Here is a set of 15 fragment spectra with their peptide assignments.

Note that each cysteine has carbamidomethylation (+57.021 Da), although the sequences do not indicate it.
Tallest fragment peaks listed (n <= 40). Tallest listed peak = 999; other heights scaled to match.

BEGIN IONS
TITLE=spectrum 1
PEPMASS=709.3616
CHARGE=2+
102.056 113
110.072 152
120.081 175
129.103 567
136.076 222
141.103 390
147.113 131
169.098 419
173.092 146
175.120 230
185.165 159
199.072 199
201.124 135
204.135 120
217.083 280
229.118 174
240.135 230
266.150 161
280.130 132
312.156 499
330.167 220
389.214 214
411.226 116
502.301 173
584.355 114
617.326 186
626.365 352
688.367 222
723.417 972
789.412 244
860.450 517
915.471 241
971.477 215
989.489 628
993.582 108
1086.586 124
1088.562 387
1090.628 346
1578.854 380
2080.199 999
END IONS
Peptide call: ESIVEATADLNQK (firm, 99%)
Share of listed intensity explained: 43% | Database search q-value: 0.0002 | Order not shown by the fragments: E1-S2, N11-Q12
Marked peaks: 147.113 y1, 389.214 y3, 502.301 y4, 617.326 y5, 688.367 y6, 789.412 y7, 860.450 y8, 989.489 y9, 1088.562 y10, 217.083 b2, 330.167 b3, 129.103 y1-H2O, 971.477 y9-H2O, 199.072 b2-H2O, 312.156 b3-H2O, 411.226 b4-H2O, 102.056 a1

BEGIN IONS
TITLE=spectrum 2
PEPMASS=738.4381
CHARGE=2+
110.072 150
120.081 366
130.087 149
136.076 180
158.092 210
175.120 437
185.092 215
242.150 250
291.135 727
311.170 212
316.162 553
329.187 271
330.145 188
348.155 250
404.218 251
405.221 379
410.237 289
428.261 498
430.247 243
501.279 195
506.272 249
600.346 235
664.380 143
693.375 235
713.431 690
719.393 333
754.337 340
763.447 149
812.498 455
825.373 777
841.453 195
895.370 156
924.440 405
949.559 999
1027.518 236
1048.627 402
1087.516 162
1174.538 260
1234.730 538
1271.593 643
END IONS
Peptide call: LQSVVHVLVATPGR (firm, 99%)
Share of listed intensity explained: 43% | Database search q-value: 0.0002 | Order not shown by the fragments: L1-Q2, T11-G13
Marked peaks: 175.120 y1, 430.247 y4, 501.279 y5, 600.346 y6, 713.431 y7, 812.498 y8, 949.559 y9, 1048.627 y10, 1234.730 y12, 242.150 b2, 329.187 b3, 664.380 b6, 763.447 b7, 158.092 y1-NH3, 311.170 b3-H2O, 410.237 b4-H2O, 110.072 Imm-H

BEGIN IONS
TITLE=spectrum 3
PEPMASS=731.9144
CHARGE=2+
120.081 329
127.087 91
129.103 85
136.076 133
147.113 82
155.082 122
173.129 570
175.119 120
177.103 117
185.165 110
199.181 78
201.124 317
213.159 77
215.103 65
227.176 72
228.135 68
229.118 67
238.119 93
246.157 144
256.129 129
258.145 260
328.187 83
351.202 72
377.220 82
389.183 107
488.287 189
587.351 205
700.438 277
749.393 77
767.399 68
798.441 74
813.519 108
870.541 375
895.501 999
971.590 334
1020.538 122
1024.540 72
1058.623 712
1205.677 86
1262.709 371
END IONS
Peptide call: SLGFSTGLLVLEAR (firm, 99%)
Share of listed intensity explained: 62% | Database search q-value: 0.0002 | Order not shown by the fragments: S1-L2, L11-E12
Marked peaks: 175.119 y1, 246.157 y2, 488.287 y4, 587.351 y5, 700.438 y6, 813.519 y7, 870.541 y8, 971.590 y9, 1058.623 y10, 1262.709 y12, 201.124 b2, 258.145 b3, 173.129 a2, 185.165 internal LV-CO, 199.181 internal LL-CO, 213.159 internal LV, 227.176 internal LL, 120.081 Imm-F

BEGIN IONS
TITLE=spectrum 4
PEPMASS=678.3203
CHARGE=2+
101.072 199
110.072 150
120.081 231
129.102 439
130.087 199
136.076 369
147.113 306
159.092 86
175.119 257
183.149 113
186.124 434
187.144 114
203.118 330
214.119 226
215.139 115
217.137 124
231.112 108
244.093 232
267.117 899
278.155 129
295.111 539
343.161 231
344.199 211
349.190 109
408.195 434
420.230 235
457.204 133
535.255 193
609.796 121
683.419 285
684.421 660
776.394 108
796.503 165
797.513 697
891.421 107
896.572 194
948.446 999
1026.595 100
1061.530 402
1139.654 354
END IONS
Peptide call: M(+15.99)FLGDQLDAAMK (firm, 99%)
Share of listed intensity explained: 54% | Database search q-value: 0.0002 | Order not shown by the fragments: M1-F2, Q6-L7
Marked peaks: 147.113 y1, 278.155 y2, 349.190 y3, 420.230 y4, 535.255 y5, 776.394 y7, 891.421 y8, 948.446 y9, 1061.530 y10, 295.111 b2, 408.195 b3, 129.102 y1-H2O, 130.087 y1-NH3, 231.112 b2-CH4SO, 344.199 b3-CH4SO, 267.117 a2, 244.093 internal DQ, 101.072 Imm-Q, 120.081 Imm-F

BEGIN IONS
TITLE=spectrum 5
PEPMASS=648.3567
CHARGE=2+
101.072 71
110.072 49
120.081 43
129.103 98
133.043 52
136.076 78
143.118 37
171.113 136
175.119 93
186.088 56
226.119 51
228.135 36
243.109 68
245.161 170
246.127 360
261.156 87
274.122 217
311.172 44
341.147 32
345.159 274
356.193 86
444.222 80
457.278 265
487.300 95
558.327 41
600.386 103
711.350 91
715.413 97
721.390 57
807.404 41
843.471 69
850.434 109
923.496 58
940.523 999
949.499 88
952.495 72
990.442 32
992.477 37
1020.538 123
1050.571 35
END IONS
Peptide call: LGGQPQDIAQIR (firm, 99%)
Share of listed intensity explained: 44% | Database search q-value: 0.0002 | Order not shown by the fragments: L1-G2, A9-I11
Marked peaks: 175.119 y1, 487.300 y4, 600.386 y5, 715.413 y6, 843.471 y7, 940.523 y8, 171.113 b2, 228.135 b3, 356.193 b4, 923.496 y8-NH3, 1050.571 y9-H2O, 143.118 a2, 243.109 internal GGQ, 341.147 internal PQD, 101.072 Imm-Q

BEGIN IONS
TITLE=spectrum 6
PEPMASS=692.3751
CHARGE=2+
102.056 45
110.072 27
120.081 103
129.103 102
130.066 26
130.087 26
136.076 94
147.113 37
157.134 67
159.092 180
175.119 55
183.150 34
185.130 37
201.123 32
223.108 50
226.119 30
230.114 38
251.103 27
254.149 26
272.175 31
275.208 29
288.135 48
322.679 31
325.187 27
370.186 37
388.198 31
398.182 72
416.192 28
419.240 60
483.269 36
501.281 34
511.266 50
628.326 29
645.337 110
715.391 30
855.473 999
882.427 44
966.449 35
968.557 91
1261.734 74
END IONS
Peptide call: GATWLPLPEPFR (firm, 99%)
Share of listed intensity explained: 65% | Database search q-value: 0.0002 | Order not shown by the fragments: G1-T3, P6-L7, P8-E9, P10-F11
Marked peaks: 175.119 y1, 419.240 y3, 645.337 y5, 855.473 y7, 968.557 y8, 230.114 b3, 416.192 b4, 398.182 b4-H2O, 511.266 b5-H2O, 388.198 a4, 288.135 internal TW, 102.056 Imm-E, 120.081 Imm-F, 159.092 Imm-W

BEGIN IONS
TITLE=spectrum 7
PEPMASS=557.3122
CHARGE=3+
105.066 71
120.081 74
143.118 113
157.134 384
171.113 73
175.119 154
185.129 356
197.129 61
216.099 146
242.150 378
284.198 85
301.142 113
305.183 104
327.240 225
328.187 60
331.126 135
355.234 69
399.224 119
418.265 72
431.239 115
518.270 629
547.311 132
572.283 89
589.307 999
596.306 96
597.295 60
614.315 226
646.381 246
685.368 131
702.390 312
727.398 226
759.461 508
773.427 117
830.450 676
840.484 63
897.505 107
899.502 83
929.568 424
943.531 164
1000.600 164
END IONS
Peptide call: SQDVLAILGALASNAAR (firm, 99%)
Share of listed intensity explained: 72% | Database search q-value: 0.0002 | Order not shown by the fragments: S1-Q2, V4-A6, N14-A16
Marked peaks: 175.119 y1, 431.239 y4, 518.270 y5, 589.307 y6, 702.390 y7, 773.427 y8, 830.450 y9, 943.531 y10, 216.099 b2, 331.126 b3, 614.315 b6, 727.398 b7, 840.484 b8, 897.505 b9, 572.283 y6-NH3, 685.368 y7-NH3, 596.306 b6-H2O, 143.118 internal LG-CO, 157.134 internal LA-CO, 171.113 internal LG, 185.129 internal LA, 242.150 internal LGA, 284.198 internal VLA, 328.187 internal DVL, 355.234 internal AILG, 399.224 internal DVLA

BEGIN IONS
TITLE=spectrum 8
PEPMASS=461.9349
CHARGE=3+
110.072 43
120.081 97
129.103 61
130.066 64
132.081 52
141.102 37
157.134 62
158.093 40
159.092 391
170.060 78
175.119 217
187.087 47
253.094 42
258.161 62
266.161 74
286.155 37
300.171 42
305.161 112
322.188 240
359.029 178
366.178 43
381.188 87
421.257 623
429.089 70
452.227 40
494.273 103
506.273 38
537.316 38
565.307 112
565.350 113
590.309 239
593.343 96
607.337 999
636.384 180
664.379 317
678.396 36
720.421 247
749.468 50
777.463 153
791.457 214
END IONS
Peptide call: KHDIVALWVFR (firm, 99%)
Share of listed intensity explained: 84% | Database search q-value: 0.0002 | Order not shown by the fragments: K1-H2
Marked peaks: 175.119 y1, 322.188 y2, 421.257 y3, 607.337 y4, 720.421 y5, 791.457 y6, 266.161 b2, 381.188 b3, 494.273 b4, 593.343 b5, 664.379 b6, 777.463 b7, 158.093 y1-NH3, 305.161 y2-NH3, 590.309 y4-NH3, 565.350 a5, 636.384 a6, 749.468 a7, 253.094 internal HD, 258.161 internal WV-CO, 286.155 internal WV, 300.171 internal LW, 366.178 internal HDI, 110.072 Imm-H, 120.081 Imm-F, 159.092 Imm-W

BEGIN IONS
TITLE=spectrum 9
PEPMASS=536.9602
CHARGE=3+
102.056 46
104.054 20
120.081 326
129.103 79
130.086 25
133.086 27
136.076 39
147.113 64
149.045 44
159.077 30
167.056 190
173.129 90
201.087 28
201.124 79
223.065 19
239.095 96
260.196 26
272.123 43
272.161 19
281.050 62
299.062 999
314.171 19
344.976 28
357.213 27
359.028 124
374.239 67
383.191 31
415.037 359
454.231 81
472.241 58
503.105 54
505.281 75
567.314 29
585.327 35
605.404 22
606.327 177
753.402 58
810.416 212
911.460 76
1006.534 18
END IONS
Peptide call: ISLAEALTGFTMNIK (firm, 99%)
Share of listed intensity explained: 41% | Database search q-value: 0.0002 | Order not shown by the fragments: I1-S2, L3-A6
Marked peaks: 147.113 y1, 260.196 y2, 374.239 y3, 505.281 y4, 606.327 y5, 753.402 y6, 810.416 y7, 911.460 y8, 201.124 b2, 585.327 b6, 129.103 y1-H2O, 130.086 y1-NH3, 357.213 y3-NH3, 1006.534 y9-H2O, 567.314 b6-H2O, 173.129 a2, 272.123 internal AEA, 272.161 internal SLA, 314.171 internal LAE, 102.056 Imm-E, 104.054 Imm-M, 120.081 Imm-F

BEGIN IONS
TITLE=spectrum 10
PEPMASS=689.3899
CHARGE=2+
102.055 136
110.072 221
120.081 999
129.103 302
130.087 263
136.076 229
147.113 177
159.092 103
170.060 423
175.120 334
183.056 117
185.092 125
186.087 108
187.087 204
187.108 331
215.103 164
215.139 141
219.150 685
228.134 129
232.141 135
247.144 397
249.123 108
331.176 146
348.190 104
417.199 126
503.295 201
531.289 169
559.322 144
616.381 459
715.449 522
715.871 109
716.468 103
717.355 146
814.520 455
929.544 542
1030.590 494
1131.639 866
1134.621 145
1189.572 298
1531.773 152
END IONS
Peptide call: VFTTDVVINTIR (firm, 99%)
Share of listed intensity explained: 64% | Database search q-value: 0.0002 | Order not shown by the fragments: V1-F2, N9-I11
Marked peaks: 175.120 y1, 503.295 y4, 616.381 y5, 715.449 y6, 814.520 y7, 929.544 y8, 1030.590 y9, 1131.639 y10, 247.144 b2, 348.190 b3, 219.150 a2, 187.108 internal DV-CO, 215.103 internal DV, 215.139 internal TI, 228.134 internal IN, 249.123 internal FT, 417.199 internal TTDV, 120.081 Imm-F

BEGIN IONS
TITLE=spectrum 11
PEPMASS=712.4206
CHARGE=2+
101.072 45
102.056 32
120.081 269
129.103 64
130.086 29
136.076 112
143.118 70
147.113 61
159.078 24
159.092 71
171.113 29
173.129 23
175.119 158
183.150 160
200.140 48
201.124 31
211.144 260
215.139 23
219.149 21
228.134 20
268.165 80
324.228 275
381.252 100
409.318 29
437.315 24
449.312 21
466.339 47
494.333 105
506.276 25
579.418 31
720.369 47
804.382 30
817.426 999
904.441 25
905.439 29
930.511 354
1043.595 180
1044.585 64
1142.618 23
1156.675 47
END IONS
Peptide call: GLPLLLPMVEVSR (firm, 99%)
Share of listed intensity explained: 73% | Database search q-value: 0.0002 | Order not shown by the fragments: G1-L2, M8-S12
Marked peaks: 175.119 y1, 720.369 y6, 817.426 y7, 930.511 y8, 1043.595 y9, 1156.675 y10, 171.113 b2, 268.165 b3, 381.252 b4, 494.333 b5, 143.118 a2, 466.339 a5, 183.150 internal LP-CO, 211.144 internal LP, 324.228 internal LPL, 437.315 internal LPLL, 102.056 Imm-E

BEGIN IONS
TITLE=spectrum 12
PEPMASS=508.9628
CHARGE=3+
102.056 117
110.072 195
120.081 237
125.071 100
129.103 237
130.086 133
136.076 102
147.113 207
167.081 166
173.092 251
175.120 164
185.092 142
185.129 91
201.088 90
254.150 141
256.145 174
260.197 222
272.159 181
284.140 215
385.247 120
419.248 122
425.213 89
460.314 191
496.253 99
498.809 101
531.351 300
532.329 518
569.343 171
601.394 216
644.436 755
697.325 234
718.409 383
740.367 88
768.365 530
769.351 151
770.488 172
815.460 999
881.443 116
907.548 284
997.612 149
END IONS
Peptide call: TSVHASNAIIASLLK (firm, 99%)
Share of listed intensity explained: 43% | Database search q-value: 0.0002 | Order not shown by the fragments: T1-H4, S6-N7, S12-L13
Marked peaks: 147.113 y1, 260.197 y2, 460.314 y4, 531.351 y5, 644.436 y6, 425.213 b4, 496.253 b5, 697.325 b7, 768.365 b8, 881.443 b9, 129.103 y1-H2O, 130.086 y1-NH3, 740.367 a8, 254.150 internal IAS-H2O, 272.159 internal IAS, 385.247 internal IIAS, 110.072 Imm-H

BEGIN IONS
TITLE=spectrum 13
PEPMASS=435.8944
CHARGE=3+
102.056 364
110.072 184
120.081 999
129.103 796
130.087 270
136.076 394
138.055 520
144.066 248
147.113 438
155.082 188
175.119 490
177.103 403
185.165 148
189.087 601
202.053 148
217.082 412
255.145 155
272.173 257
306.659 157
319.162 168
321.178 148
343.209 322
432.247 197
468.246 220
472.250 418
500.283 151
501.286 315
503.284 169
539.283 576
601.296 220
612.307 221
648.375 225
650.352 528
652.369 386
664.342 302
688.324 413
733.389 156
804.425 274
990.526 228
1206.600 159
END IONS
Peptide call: VSEDNIELMKK (good, 90%)
Share of listed intensity explained: 19% | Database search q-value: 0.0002 | Order not shown by the fragments: S2-E3, D4-I6, E7-K10
Marked peaks: 147.113 y1, 648.375 y5, 990.526 y8, 1206.600 y10, 129.103 y1-H2O, 130.087 y1-NH3, 102.056 Imm-E

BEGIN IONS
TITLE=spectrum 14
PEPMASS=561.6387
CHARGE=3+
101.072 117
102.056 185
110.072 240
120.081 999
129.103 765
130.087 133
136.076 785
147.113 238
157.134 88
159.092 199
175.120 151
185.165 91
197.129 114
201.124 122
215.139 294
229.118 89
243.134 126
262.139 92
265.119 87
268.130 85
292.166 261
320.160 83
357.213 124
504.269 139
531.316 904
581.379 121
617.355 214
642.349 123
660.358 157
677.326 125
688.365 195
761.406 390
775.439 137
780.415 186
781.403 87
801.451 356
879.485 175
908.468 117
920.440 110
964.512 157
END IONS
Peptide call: LDKIFGTFTEPSTVK (firm, 99%)
Share of listed intensity explained: 49% | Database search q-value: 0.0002 | Order not shown by the fragments: L1-D2, I4-T7, P11-V14
Marked peaks: 147.113 y1, 531.316 y5, 660.358 y6, 761.406 y7, 908.468 y8, 229.118 b2, 357.213 b3, 775.439 b7, 129.103 y1-H2O, 130.087 y1-NH3, 642.349 y6-H2O, 201.124 a2, 102.056 Imm-E, 120.081 Imm-F

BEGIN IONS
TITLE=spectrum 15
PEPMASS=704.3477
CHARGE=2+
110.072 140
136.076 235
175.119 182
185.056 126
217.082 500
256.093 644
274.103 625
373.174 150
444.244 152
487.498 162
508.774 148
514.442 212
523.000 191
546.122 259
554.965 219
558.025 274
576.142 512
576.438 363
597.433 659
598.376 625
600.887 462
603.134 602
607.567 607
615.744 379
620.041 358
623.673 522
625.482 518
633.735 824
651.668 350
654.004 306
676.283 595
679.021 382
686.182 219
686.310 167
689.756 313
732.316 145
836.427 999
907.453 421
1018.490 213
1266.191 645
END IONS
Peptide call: DSAVQAPASHPAEK (good, 90%)
Share of listed intensity explained: 23% | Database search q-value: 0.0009 | Order not shown by the fragments: D1-A3, P7-H10, P11-K14
Marked peaks: 444.244 y4, 836.427 y8, 907.453 y9, 274.103 b3, 373.174 b4, 1018.490 y10-NH3, 185.056 b2-H2O, 256.093 b3-H2O, 110.072 Imm-H

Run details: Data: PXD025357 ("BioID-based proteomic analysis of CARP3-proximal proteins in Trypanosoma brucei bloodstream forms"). Source organism: Trypanosoma brucei. BioID streptavidin enrichment; short SDS-PAGE single band, reduction, alkylation, in-gel trypsin digest; nanoLC C18 108 min gradient on Q Exactive, positive mode, top-12 data-dependent HCD. The digestion used trypsin. Data acquired on Q Exactive. Multiply charged fragments may be listed at their singly charged m/z, since the data were charge-deconvoluted.